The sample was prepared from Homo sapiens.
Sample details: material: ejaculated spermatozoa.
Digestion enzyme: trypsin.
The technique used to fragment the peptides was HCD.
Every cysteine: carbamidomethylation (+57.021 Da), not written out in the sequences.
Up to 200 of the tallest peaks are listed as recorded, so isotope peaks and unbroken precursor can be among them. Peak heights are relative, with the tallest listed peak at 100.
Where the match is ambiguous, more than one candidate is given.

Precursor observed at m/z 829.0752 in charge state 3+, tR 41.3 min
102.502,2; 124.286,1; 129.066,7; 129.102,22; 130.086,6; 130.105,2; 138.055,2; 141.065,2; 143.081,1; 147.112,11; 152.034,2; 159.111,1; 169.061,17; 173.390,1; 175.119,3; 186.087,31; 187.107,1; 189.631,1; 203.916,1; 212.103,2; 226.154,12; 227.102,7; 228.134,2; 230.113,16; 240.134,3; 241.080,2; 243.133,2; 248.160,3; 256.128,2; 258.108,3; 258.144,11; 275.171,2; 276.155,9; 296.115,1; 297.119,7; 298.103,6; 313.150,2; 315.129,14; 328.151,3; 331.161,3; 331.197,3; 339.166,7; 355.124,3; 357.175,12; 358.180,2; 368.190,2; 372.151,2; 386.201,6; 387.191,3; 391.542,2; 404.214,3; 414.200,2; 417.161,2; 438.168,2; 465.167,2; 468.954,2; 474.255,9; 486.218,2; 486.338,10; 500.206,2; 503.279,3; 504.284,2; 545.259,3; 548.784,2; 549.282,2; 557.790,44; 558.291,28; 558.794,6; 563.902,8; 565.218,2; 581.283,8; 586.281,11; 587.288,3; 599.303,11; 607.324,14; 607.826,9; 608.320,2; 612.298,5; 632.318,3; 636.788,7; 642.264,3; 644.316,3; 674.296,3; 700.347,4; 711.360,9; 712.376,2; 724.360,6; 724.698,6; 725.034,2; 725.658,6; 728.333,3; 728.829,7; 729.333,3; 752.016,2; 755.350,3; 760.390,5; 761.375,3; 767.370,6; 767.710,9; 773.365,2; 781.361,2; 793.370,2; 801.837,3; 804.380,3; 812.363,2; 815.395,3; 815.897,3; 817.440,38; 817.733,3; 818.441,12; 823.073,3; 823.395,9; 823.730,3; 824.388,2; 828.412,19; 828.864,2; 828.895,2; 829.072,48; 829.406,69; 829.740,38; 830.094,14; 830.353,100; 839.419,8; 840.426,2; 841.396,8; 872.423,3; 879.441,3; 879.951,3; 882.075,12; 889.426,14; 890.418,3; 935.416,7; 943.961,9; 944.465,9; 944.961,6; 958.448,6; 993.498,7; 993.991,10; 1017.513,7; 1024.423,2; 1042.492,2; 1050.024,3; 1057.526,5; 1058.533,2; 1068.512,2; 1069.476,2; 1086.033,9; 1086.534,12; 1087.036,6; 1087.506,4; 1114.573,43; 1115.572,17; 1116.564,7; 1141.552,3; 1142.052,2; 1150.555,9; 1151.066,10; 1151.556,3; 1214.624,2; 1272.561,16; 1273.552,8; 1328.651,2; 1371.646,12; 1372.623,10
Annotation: 147.112 (y1 +K), 276.155 (y2 +E), 404.214 (y3 +Q), 503.279 (y4 +V), 632.318 (y5 +E), 760.390 (y6 +Q), 889.426 (y7 +E), 1017.513 (y8 +K), 1114.573 (y9 +P), 557.790 (y9++), 607.324 (y10++ +V), 1328.651 (y11 +D), 700.347 (y12++ +A), 815.395 (y14++ +TE), 879.441 (y15++ +K), 943.961 (y16++ +E), 993.498 (y17++ +V), 1057.526 (y18++ +Q), 1086.033 (y19++ +G), 724.360 (y19+++), 1150.555 (y20++ +E), 186.087 (b2 +GQ), 315.129 (b3 +E), 372.151 (b4 +G), 500.206 (b5 +Q), 728.333 (b7 +VE), 1272.561 (b12), 636.788 (b12++), 1371.646 (b13 +V), 129.102 (y1-H2O), 130.086 (y1-NH3), 258.144 (y2-H2O), 386.201 (y3-H2O), 387.191 (y3-NH3), 548.784 (y9-H2O++), 1141.552 (y20-H2O++), 169.061 (b2-NH3), 297.119 (b3-H2O), 298.103 (b3-NH3), 355.124 (b4-NH3), 1068.512 (b10-H2O), 1069.476 (b10-NH3), 823.073 (p-H2O+++), 823.395 (p-NH3+++), 829.072 (p+++), 226.154 (int PK), 228.134 (int QV), 230.113 (int QE-CO), 258.108 (int QE), 339.166 (int QVE-H2O), 357.175 (int QVE), 417.161 (int TEAD), 486.218 (int EQEV), 612.298 (int PKEQE), 711.360 (int PKEQEV), 130.105 (y1-H2O iso1), 358.180 (int QVE iso1), 504.284 (y4 iso1), 549.282 (y9-H2O++ iso1), 558.291 (y9++ iso1), 558.794 (y9++ iso2), 607.826 (y10++ iso1), 724.698 (y19+++ iso1), 725.034 (y19+++ iso2), 729.333 (b7 iso1), 815.897 (y14++ iso1), 823.730 (p-NH3+++ iso1), 829.406 (p+++ iso1), 829.740 (p+++ iso2), 944.465 (y16++ iso1), 944.961 (y16++ iso2), 1086.534 (y19++ iso1), 1087.036 (y19++ iso2), 1115.572 (y9 iso1), 1142.052 (y20-H2O++ iso1), 1151.066 (y20++ iso1)
Candidates: {"GQEGQVEKTEADVPKEQEVQEK": "confident, 99%"}
Modifications: none
Calculated monoisotopic mass: 2484.1980 Da
Matched intensity: 60%
Protein: Testis-expressed basic protein 1 (TSBP1, Q5SRN2)
Location: 423-444
Species: Homo sapiens
Order not shown by the fragments: G1-Q2, T9-E10